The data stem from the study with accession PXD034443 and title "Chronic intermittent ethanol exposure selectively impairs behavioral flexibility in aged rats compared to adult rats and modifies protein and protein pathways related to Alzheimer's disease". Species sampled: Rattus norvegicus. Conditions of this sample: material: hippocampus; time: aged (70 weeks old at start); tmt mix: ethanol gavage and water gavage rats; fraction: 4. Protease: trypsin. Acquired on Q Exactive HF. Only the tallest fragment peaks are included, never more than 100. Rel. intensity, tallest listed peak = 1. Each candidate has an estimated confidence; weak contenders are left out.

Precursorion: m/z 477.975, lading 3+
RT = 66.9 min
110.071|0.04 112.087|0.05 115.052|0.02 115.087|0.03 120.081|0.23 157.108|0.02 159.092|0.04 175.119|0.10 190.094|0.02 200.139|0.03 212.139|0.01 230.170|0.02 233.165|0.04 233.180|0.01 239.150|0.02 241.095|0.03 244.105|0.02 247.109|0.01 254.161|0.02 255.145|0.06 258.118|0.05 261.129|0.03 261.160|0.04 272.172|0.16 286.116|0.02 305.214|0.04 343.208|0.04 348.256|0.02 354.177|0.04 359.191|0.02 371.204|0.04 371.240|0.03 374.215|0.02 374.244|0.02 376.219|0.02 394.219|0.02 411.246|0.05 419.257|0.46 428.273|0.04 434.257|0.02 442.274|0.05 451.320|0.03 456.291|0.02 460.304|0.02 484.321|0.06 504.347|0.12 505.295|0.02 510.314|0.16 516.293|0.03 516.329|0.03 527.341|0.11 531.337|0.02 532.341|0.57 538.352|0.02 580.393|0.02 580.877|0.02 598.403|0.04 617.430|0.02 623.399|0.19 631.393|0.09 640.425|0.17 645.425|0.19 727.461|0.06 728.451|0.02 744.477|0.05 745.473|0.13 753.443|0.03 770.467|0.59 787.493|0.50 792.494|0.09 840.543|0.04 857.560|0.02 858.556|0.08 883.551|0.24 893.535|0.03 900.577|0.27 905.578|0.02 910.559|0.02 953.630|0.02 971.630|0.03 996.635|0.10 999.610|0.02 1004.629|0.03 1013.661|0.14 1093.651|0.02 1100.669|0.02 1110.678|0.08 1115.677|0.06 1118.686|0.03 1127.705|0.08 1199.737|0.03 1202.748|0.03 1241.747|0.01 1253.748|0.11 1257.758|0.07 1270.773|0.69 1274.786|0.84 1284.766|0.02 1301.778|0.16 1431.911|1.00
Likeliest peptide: (tmtpro)-NIIFLVRPR
Match confidence: firm
PTMs: a TMTpro tag on the N-terminus
Monoisotopic mass: 1430.9046 Da
Share of listed intensity explained: 60%
Bonds covered: 8 of 8
Protein's organism: Rattus norvegicus
Residues whose order the peaks leave open: none
What each peak is: 175.119 = y1; 272.172 = y2; 428.273 = y3; 527.341 = y4; 640.425 = y5; 787.493 = y6; 900.577 = y7; 1013.661 = y8; 419.257 = b1; 532.341 = b2; 645.425 = b3; 792.494 = b4; 905.578 = b5; 580.877 = b7²⁺; 157.108 = y1-H2O; 254.161 = y2-H2O; 255.145 = y2-NH3; 411.246 = y3-NH3; 510.314 = y4-NH3; 623.399 = y5-NH3; 770.467 = y6-NH3; 883.551 = y7-NH3; 996.635 = y8-NH3; 504.347 = a2; 617.430 = a3; 1431.911 = precursor; 233.165 = internal-IF-CO; 261.160 = internal-IF; 374.244 = internal-IIF; 516.329 = internal-FLVR; 112.087 = imm(R-NH3); 120.081 = imm(F); 305.214 = whole tag